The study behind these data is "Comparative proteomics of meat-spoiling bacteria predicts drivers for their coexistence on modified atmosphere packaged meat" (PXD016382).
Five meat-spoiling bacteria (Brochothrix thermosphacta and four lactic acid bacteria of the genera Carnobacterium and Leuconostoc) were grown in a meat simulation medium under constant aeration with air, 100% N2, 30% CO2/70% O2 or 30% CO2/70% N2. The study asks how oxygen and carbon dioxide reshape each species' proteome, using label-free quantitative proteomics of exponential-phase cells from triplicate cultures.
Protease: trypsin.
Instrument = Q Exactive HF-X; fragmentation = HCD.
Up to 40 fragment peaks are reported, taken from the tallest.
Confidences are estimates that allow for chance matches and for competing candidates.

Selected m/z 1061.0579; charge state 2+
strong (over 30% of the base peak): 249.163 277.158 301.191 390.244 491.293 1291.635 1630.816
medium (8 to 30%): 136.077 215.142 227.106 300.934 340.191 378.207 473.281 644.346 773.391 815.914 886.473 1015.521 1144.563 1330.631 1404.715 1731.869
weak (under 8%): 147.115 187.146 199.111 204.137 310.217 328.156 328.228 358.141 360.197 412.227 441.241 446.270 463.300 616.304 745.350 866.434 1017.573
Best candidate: YLLTPEIFEELENTQPGK, secure
Mods: none | Molecular formula: C97H149N21O32 | Bonds covered: 13 of 17 | Precursor neutral mass: 2120.101 Da | Stretches of unproven order: Y1-L2, P5-E6, N13-Q15
Labelled peaks: imm(Y) (136.077), y1 (147.115), int(LT-CO) (187.146), int(TP) (199.111), y2 (204.137), int(LT) (215.142), int(PE) (227.106), a2 (249.163), b2 (277.158), y3 (301.191), int(LLT-H2O) (310.217), int(TPE) (328.156), int(LLT) (328.228), int(PEI) (340.191), b3 (390.244), y4-NH3 (412.227), int(LTPE) (441.241), a4 (463.300), b4-H2O (473.281), b4 (491.293), int(PEIFE) (616.304), y6 (644.346), int(PEIFEE) (745.350), y7 (773.391), y14++ (815.914), y15++ (866.434), y8 (886.473), y9 (1015.521), y10 (1144.563), y11 (1291.635), y12 (1404.715), y14 (1630.816), y15 (1731.869)